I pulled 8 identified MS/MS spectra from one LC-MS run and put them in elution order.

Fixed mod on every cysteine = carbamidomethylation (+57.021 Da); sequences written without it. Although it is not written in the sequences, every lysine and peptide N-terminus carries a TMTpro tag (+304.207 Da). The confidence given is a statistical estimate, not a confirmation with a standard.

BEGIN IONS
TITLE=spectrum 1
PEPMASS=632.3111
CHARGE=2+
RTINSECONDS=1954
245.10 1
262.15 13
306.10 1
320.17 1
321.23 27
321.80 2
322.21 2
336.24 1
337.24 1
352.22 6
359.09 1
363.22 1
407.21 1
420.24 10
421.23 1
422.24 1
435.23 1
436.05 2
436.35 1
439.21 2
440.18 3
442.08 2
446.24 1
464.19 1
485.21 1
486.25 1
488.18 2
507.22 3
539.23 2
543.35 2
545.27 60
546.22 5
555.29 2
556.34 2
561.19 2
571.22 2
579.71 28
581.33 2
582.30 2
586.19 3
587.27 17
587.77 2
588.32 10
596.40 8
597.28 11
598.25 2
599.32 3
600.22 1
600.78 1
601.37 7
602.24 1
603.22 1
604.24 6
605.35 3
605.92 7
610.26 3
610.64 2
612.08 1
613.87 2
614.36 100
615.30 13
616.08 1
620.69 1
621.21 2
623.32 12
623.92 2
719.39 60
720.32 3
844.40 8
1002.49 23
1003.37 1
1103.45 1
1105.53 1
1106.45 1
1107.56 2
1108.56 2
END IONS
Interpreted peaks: {"262.15": "y2 +SR", "545.27": "y5 +PAD", "844.40": "y8 +SPD", "420.24": "b1 +D", "507.22": "b2 +S", "604.24": "b3 +P", "719.39": "b4 +D", "1002.49": "b7 +PAD", "586.19": "b3-H2O", "587.27": "b3-NH3", "623.32": "parent-H2O²⁺", "421.23": "b1+i", "546.22": "y5+i", "605.35": "b3+i", "720.32": "b4+i", "1003.37": "b7+i"}
Call: DSPDPADSR
P(correct): 95%

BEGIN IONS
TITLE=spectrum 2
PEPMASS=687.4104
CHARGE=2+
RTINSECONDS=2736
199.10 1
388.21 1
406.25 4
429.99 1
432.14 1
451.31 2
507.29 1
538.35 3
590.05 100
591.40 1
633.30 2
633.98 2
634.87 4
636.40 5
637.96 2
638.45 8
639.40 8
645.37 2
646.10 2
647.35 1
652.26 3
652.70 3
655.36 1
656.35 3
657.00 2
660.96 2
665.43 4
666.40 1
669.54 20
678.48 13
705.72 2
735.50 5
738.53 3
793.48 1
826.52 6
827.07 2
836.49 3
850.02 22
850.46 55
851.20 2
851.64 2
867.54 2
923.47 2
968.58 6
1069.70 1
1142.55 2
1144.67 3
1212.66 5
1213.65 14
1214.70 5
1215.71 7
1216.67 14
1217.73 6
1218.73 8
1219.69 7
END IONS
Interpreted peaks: {"451.31": "y1 +K", "538.35": "y2 +S", "639.40": "y3 +T", "738.53": "y4 +V", "968.58": "y6 +TE", "406.25": "b1 +T", "507.29": "b2 +T", "636.40": "b3 +E", "735.50": "b4 +V", "836.49": "b5 +T", "850.46": "y5-NH3", "678.48": "parent-H2O²⁺"}
Call: TTEVTSK
P(correct): 99%

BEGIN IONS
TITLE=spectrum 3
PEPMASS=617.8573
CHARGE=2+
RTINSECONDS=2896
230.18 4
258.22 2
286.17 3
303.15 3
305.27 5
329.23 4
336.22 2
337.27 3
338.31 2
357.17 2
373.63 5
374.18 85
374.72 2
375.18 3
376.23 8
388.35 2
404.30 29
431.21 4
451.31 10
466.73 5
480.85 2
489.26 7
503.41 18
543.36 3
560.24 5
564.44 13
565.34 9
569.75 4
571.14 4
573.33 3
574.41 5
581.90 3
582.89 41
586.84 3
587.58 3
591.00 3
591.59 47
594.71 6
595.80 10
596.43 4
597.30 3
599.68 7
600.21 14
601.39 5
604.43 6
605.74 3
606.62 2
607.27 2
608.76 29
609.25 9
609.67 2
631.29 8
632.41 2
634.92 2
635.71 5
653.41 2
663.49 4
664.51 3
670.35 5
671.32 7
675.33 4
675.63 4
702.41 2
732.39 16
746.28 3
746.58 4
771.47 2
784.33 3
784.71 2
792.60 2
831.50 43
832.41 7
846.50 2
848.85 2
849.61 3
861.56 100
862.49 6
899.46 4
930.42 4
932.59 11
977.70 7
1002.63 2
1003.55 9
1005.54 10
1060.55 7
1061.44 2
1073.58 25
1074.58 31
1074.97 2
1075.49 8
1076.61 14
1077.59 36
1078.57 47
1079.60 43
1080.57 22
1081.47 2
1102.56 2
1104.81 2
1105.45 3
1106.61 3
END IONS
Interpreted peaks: {"303.15": "y3 +AGR", "374.18": "y4 +A", "489.26": "y5 +D", "560.24": "y6 +A", "631.29": "y7 +A", "732.39": "y8 +T", "831.50": "y9 +V", "404.30": "b1 +V", "503.41": "b2 +V", "604.43": "b3 +T", "746.58": "b5 +AA", "861.56": "b6 +D", "932.59": "b7 +A", "1003.55": "b8 +A", "1060.55": "b9 +G", "286.17": "y3-NH3", "543.36": "y6-NH3", "376.23": "a1", "608.76": "parent-H2O²⁺", "632.41": "y7+i", "832.41": "y9+i", "862.49": "b6+i", "1061.44": "b9+i"}
Call: VVTAADAAGR
P(correct): 99%

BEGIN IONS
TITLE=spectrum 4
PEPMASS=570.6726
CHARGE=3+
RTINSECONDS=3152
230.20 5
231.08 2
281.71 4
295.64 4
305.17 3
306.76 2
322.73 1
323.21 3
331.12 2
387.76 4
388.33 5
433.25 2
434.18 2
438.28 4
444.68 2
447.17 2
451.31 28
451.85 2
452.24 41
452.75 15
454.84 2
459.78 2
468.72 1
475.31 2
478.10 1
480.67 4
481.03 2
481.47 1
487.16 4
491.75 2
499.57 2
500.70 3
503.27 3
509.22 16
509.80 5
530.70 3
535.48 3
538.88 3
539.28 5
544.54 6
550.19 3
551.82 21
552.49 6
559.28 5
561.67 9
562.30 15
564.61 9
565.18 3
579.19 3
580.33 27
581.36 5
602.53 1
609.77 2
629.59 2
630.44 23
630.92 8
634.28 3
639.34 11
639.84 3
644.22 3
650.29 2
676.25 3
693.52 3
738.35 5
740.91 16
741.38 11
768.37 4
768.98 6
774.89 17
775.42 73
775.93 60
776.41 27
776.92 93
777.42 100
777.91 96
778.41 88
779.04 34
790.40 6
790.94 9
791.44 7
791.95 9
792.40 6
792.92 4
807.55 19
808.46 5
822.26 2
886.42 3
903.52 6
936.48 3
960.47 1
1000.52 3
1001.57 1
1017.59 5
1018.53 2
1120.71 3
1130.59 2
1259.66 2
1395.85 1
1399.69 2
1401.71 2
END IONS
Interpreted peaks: {"451.31": "y1 +K", "580.33": "y2 +E", "693.52": "y3 +I", "807.55": "y5 +GG", "936.48": "y6 +E", "1120.71": "y8 +AI", "903.52": "b5", "452.24": "b5²⁺", "1017.59": "b7 +GG", "509.22": "b7²⁺", "1130.59": "b8 +I", "1259.66": "b9 +E", "630.44": "b9²⁺", "551.82": "y8-H2O²⁺", "562.30": "a2 or y2-H2O", "564.61": "parent-H2O³⁺", "581.36": "y2+i", "808.46": "y5+i", "1018.53": "b7+i"}
Call: REAIEGGIEK
P(correct): 99%

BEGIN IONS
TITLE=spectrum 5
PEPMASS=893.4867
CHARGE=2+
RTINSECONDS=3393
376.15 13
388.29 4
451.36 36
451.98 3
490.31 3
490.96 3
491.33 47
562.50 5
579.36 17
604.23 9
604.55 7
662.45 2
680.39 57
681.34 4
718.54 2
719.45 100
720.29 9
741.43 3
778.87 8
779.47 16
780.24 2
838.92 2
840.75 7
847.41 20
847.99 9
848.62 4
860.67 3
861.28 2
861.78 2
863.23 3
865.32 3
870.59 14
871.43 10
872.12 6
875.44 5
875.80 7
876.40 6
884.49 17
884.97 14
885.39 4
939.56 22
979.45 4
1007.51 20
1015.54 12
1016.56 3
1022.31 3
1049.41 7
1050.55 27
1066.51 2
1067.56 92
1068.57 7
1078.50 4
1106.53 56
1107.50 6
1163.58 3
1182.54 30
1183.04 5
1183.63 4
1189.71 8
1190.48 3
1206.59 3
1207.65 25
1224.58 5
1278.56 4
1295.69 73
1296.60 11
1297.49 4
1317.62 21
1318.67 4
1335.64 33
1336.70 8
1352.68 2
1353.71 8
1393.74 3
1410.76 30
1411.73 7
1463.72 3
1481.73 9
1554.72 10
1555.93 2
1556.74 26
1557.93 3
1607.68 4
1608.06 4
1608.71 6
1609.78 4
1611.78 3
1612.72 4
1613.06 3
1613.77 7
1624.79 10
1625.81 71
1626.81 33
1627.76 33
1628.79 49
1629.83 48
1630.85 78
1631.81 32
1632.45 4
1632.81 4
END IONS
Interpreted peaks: {"451.36": "y1 +K", "579.36": "y2 +Q", "680.39": "y3 +T", "779.47": "y4 +V", "939.56": "y5 +C", "1067.56": "y6 +Q", "1182.54": "y7 +D", "1295.69": "y8 +L", "1410.76": "y9 +D", "376.15": "b1 +A", "491.33": "b2 +D", "604.23": "b3 +L", "719.45": "b4 +D", "847.41": "b5 +Q", "1007.51": "b6 +C", "1106.53": "b7 +V", "1207.65": "b8 +T", "1335.64": "b9 +Q", "662.45": "y3-H2O", "1050.55": "y6-NH3", "1393.74": "y9-NH3", "1317.62": "b9-H2O", "979.45": "a6", "884.49": "parent-H2O²⁺", "681.34": "y3+i", "720.29": "b4+i", "1068.57": "y6+i", "1107.50": "b7+i", "1296.60": "y8+i", "1336.70": "b9+i", "1411.73": "y9+i"}
Call: ADLDQCVTQK
P(correct): 99%

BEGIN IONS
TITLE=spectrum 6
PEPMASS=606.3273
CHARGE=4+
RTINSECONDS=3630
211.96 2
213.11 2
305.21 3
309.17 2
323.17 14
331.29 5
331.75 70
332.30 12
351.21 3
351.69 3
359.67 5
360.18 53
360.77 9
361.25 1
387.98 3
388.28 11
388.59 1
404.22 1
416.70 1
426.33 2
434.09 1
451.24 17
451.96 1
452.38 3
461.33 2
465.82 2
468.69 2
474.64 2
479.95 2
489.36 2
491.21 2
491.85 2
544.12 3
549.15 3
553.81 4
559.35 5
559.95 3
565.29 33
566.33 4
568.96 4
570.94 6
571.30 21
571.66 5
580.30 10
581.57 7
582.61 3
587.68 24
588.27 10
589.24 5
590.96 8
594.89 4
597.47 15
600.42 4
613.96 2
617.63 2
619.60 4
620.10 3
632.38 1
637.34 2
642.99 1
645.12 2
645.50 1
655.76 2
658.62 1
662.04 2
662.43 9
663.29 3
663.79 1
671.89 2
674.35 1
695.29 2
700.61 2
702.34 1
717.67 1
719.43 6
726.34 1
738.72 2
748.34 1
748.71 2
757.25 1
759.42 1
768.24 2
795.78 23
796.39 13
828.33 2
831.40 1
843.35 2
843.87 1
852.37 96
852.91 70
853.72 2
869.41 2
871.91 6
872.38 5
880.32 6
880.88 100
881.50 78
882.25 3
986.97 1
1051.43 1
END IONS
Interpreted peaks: {"451.24": "y1 +K", "565.29": "y2 +N", "662.43": "y3 +P", "331.75": "y3²⁺", "719.43": "y4 +G", "360.18": "y4²⁺", "580.30": "y8²⁺", "795.78": "b12²⁺", "852.37": "b13²⁺ +I", "880.88": "b14²⁺ +G", "571.30": "y8-H2O²⁺", "566.33": "y2+i", "663.29": "y3+i"}
Call: YSNTVLHSGPDDIGPNK
P(correct): 99%

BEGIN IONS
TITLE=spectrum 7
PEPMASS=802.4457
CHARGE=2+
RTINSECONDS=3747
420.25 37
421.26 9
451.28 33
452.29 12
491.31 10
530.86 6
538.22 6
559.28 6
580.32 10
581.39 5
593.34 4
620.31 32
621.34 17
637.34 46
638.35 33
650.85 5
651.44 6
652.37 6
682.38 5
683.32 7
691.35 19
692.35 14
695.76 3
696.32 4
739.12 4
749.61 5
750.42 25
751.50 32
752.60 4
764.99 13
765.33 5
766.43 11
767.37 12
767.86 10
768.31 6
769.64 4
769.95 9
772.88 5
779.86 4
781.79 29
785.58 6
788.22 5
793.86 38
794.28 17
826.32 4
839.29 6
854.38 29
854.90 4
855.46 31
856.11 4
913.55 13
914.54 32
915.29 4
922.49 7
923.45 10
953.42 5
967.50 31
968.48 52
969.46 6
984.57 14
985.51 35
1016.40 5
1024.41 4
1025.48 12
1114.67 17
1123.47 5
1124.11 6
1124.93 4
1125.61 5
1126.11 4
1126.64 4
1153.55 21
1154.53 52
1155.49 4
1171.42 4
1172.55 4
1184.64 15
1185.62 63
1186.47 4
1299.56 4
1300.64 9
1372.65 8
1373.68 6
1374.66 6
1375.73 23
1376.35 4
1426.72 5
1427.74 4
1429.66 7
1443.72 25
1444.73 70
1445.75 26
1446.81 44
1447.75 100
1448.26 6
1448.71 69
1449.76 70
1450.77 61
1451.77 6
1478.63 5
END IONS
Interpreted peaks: {"451.28": "y1 +K", "580.32": "y2 +E", "637.34": "y3 +G", "750.42": "y4 +L", "913.55": "y5 +Y", "984.57": "y6 +A", "1184.64": "y8 +AE", "420.25": "b1 +D", "491.31": "b2 +A", "620.31": "b3 +E", "691.35": "b4 +A", "854.38": "b5 +Y", "967.50": "b6 +L", "1024.41": "b7 +G", "1153.55": "b8 +E", "793.86": "parent-H2O²⁺", "421.26": "b1+i", "452.29": "y1+i", "621.34": "b3+i"}
Call: DAEAYLGEK
P(correct): 99%

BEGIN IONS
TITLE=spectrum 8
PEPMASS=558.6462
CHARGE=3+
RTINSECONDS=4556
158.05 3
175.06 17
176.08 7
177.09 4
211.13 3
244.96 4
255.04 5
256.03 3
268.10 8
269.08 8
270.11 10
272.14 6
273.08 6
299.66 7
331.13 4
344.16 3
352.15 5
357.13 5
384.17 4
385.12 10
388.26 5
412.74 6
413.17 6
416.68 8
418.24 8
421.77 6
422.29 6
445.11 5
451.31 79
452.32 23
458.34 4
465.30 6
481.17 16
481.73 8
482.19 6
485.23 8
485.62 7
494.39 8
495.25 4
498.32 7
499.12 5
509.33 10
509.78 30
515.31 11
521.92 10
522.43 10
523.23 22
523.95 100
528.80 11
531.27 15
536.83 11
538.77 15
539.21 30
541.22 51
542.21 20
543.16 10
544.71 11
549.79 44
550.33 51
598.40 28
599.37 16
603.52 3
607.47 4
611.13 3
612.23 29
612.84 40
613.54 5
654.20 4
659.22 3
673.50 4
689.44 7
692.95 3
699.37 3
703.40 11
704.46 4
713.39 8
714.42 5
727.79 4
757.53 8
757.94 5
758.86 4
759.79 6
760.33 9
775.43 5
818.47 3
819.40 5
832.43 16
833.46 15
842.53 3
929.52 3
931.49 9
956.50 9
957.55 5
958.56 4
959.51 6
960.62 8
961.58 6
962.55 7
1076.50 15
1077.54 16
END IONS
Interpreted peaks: {"451.31": "y1 +K", "598.40": "y2 +F", "713.39": "y3 +D", "842.53": "y4 +E", "421.77": "y4²⁺", "418.24": "b1 +L", "703.40": "b4 +DGL", "352.15": "b4²⁺", "832.43": "b5 +E", "416.68": "b5²⁺", "481.17": "b6²⁺ +E", "1076.50": "b7 +D", "539.21": "b7²⁺", "612.23": "b8²⁺ +F", "515.31": "b2-H2O", "452.32": "y1+i", "704.46": "b4+i"}
Call: LDGLEEDFK
P(correct): 90%

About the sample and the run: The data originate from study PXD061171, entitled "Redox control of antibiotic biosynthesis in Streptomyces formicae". The analysed material came from Streptomyces formicae. Sample details: material: whole-cell biomass; medium: SFM agar; time: 5 days growth. Proteins were proteolysed with trypsin. Instrument = Orbitrap Eclipse; fragmentation = CID. Expect fragment mass errors of up to 0.5 m/z.